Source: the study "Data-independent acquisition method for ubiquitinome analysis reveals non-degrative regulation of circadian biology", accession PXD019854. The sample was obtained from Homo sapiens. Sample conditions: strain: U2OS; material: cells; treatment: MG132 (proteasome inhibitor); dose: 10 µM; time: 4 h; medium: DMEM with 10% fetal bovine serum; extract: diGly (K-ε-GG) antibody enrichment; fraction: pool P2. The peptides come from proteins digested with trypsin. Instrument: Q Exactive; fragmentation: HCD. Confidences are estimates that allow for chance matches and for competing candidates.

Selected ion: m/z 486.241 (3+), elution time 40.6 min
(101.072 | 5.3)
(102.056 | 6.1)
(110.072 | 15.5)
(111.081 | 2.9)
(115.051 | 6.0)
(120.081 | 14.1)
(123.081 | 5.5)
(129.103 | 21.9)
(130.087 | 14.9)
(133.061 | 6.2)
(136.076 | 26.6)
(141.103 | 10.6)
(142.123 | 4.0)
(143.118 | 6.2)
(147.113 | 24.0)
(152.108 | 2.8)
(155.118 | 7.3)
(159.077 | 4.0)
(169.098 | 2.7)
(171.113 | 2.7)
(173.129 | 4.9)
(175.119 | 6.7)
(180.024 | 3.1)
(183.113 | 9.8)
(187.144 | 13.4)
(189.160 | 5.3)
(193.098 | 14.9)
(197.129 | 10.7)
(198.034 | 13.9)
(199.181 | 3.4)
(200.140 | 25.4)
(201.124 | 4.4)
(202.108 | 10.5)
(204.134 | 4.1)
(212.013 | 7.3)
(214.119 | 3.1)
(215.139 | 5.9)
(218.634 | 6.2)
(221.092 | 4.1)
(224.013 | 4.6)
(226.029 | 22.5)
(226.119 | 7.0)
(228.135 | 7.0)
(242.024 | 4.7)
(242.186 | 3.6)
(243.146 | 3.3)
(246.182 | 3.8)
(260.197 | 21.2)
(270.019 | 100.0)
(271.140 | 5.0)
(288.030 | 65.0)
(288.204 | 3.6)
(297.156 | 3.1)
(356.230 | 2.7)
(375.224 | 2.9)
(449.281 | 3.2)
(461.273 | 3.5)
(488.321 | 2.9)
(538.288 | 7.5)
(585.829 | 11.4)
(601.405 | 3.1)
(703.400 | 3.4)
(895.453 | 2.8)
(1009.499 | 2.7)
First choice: NLGYNDK(gg)YDLK, 0.99
Share of listed intensity explained: 25%
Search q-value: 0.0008
Protein: Divergent protein kinase domain 1A (DIPK1A, Q5T7M9)
Location: 299-309
Stretches of unproven order: N1-L2, G3-Y4, D6-K7
Peak assignments:
  129.103 y1-H2O
  130.087 y1-NH3
  136.076 imm Y
  147.113 y1
  200.140 a2
  228.135 b2
  242.186 y2-H2O
  260.197 y2
  375.224 y3
  538.288 y4
  895.453 y6
  1009.499 y7